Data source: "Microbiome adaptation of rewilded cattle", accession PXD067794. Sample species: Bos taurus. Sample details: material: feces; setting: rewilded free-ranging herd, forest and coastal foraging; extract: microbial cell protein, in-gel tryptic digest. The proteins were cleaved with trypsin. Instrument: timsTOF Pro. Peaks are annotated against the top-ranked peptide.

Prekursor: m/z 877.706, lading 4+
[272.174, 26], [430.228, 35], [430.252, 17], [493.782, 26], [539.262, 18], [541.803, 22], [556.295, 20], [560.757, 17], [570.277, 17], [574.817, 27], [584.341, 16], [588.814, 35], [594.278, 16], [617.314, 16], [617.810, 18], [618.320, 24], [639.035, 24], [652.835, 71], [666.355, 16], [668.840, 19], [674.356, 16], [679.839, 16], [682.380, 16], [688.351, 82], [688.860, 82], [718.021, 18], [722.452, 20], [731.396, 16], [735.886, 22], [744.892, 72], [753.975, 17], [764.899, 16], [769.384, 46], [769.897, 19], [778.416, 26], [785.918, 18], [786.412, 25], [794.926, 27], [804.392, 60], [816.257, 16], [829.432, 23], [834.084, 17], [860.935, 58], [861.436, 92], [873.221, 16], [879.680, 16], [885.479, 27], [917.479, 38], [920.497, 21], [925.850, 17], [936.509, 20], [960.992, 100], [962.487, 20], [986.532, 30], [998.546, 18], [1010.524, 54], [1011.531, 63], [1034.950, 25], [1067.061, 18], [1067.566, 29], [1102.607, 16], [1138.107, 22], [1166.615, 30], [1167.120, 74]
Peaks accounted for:
y2: 272.174
b4-H2O: 430.228
b10 2+: 539.262
b11 2+: 588.814
b12 2+: 617.314
b12 2+ isotope: 617.810
b13 2+: 652.835
y13 2+: 668.840
b14-NH3 2+: 679.839
b14 2+: 688.351
b7-H2O: 731.396
b15-H2O 2+: 735.886
b15 2+: 744.892
b16-NH3 2+: 785.918
y16 2+: 804.392
b17-NH3 2+: 829.432
y17 2+: 860.935
y17 2+ isotope: 861.436
precursor-H2O 4+: 873.221
b18-H2O 2+: 885.479
y18 2+: 917.479
y28 3+: 920.497
y9: 936.509
y19 2+: 960.992
b20 2+: 986.532
y20 2+: 1010.524
y21 2+: 1067.061
y21 2+ isotope: 1067.566
y22 2+: 1102.607
y23 2+: 1138.107
y24 2+: 1166.615
y24 2+ isotope: 1167.120
Ranking:
1. YRAGSLTAQEVGAALVSLLAEAEAEAARPGAPDPR: 0.90
Modifications: none | Molecular formula: C151H247N45O51 | Calculated monoisotopic mass: 3506.8118 Da | Bond coverage: 15 of 34 | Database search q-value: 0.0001 | Source protein: Epiplakin 1 (EPPK1, A0A3Q1LMV9) | Measured neutral mass: 3506.795 Da | Residues the ladder does not order: Y1-T7, A8-E10, E21-A22, E23-A26, A27-D33, P34-R35